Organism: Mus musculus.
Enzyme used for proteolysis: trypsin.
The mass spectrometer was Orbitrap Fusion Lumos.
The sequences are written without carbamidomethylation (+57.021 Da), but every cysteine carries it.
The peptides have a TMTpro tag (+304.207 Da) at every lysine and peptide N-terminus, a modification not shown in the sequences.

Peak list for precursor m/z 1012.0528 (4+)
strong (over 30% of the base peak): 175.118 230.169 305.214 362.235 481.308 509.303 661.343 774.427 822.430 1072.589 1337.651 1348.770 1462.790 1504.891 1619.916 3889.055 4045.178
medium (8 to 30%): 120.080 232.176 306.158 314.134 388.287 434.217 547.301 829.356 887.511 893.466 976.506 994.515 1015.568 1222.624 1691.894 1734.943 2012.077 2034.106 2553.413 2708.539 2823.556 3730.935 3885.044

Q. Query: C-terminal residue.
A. Arginine (R)

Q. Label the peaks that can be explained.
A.
  175.118 y_1
  306.158 y_2
  434.217 y_3
  547.301 y_4
  661.343 y_5
  774.427 y_6
  887.511 y_7
  1015.568 y_8
  1072.589 y_9
  1504.891 y_10
  1619.916 y_11
  1734.943 y_12
  2034.106 y_14
  2708.539 y_17
  2823.556 y_18
  362.235 b_1
  509.303 b_2
  822.430 b_5
  893.466 b_6
  994.515 b_7
  1222.624 b_9
  1337.651 b_10
  2012.077 b_13
  976.506 b_7-H2O
  481.308 a_2
  4045.178 p
  314.134 PTD internal
  120.080 imm. F
  305.214 intact tag

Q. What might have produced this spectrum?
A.
1. GFPTDATLDDIKEWLDDKGQILNIQMR (99%)

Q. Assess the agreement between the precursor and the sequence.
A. That is an error of +0.2 ppm, since the calculated m/z is 1012.0526.

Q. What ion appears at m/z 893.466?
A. The peak at m/z 893.466 comes from b_6, that is, the first 6 residues (GFPTDA), charge 1+.

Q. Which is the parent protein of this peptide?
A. Lupus La protein homolog (Ssb, P32067), residues 117 to 143.

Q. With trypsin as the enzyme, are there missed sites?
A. Count: 2. Location: after K12 and K18.